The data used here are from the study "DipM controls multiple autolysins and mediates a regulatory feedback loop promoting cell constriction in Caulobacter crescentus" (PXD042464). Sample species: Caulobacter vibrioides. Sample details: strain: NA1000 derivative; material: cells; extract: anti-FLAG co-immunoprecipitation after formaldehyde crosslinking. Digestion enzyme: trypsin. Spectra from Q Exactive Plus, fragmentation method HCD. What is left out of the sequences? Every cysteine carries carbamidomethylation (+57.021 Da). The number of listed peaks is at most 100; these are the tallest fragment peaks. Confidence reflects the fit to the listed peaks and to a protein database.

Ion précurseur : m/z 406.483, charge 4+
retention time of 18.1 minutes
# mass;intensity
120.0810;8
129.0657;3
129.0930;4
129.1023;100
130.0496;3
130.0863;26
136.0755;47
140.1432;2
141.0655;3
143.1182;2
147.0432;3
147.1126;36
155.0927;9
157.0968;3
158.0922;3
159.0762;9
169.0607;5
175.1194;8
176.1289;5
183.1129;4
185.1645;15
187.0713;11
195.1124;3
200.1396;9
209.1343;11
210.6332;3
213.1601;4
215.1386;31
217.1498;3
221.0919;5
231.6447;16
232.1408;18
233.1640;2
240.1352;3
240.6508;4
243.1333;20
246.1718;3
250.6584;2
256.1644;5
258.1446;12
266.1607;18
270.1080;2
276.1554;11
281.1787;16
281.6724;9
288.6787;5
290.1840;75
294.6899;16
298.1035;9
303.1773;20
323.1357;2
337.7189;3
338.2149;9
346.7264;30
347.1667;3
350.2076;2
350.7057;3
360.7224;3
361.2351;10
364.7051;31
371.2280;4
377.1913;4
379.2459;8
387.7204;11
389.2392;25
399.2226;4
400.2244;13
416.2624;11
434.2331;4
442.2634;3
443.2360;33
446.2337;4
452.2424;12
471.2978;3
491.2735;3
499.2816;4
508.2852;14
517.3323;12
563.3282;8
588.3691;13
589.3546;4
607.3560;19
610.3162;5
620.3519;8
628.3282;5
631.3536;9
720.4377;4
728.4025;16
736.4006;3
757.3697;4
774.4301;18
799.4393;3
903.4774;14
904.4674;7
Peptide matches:
#1 HKIEVIEGEAKLEK [0.99]
PTMs: none
Elemental formula: C72H123N19O23
Calculated monoisotopic mass: 1621.9039 Da
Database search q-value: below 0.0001
Protein's organism: Caulobacter vibrioides
Residues the ladder does not order: H1-K2, G8-E9
Marked peaks: 129.1023 is y1-H2O | 130.0863 is y1-NH3 | 147.1126 is y1 | 250.6584 is y4-NH3++ | 258.1446 is y2-H2O | 266.1607 is b2 | 276.1554 is y2 | 294.6899 is y5++ | 350.2076 is y6-H2O++ | 360.7224 is b6++ | 361.2351 is b3-H2O | 371.2280 is y3-H2O | 379.2459 is b3 | 387.7204 is y7++ | 389.2392 is y3 | 399.2226 is VIEG internal | 442.2634 is EAKL internal | 443.2360 is y8-H2O++ | 452.2424 is y8++ | 508.2852 is b4 | 517.3323 is y4 | 588.3691 is y5 | 607.3560 is b5 | 720.4377 is b6 | 774.4301 is y7 | 903.4774 is y8
Apparently also in the isolation window: KKPM[Oxidation]VGFIAGR/3 at m/z 407.24, with 175.1194 is y1 | 232.1408 is y2 | 303.1773 is y3 | 416.2624 is y4 | 563.3282 is y5 | 620.3519 is y6